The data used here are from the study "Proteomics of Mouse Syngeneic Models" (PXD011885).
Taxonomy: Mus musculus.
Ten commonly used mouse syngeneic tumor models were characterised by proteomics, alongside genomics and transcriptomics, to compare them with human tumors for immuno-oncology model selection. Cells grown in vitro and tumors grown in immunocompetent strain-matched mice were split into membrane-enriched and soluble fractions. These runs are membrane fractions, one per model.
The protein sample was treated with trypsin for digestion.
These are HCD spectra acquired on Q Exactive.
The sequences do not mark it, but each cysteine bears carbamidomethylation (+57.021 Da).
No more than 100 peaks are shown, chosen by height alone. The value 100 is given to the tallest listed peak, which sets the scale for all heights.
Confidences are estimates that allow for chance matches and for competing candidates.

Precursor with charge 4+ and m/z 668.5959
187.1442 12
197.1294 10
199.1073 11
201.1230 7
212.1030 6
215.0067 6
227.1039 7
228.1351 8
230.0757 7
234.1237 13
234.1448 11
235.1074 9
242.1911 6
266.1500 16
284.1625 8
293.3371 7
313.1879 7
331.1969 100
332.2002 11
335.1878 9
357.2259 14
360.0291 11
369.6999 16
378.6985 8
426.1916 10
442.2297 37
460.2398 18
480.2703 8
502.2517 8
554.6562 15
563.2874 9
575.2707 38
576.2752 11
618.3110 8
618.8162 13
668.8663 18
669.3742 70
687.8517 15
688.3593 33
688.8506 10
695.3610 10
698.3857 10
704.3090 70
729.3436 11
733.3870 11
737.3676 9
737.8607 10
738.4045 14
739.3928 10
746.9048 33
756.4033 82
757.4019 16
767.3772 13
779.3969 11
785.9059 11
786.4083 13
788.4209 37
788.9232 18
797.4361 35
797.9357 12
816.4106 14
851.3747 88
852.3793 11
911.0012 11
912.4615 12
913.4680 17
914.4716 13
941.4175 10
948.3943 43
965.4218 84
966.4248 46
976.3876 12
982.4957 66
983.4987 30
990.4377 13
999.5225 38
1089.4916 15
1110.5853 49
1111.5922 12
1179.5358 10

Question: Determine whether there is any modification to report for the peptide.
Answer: No, none to report.

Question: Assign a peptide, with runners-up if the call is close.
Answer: VTRPNTSPEKPVSVTINFEDEPSK [secure]

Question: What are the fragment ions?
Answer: int. PV 197.1294, int. PE-CO 199.1073, b2 201.1230, int. PN 212.1030, int. PE 227.1039, int. IN 228.1351, y2 234.1448, int. PVS-H2O 266.1500, int. PVS 284.1625, y3-H2O 313.1879, y3 331.1969, y3 M+1 332.2002, b6^2 335.1878, b3 357.2259, b7-H2O^2 369.6999, b7^2 378.6985, y7^2 426.1916, y4-H2O 442.2297, y4 460.2398, y5 575.2707, y5 M+1 576.2752, b13-H2O^2 688.3593, y6 704.3090, b14-NH3^2 738.4045, b14^2 746.9048, b7 756.4033, b7 M+1 757.4019, b15-H2O^2 788.4209, b15-H2O^2 M+1 788.9232, b15^2 797.4361, b15^2 M+1 797.9357, y7 851.3747, y7 M+1 852.3793, b17^2 911.0012, y8-NH3 948.3943, y8 965.4218, y8 M+1 966.4248, b9 982.4957, b9 M+1 983.4987, b10 1110.5853, b10 M+1 1111.5922, y10 1179.5358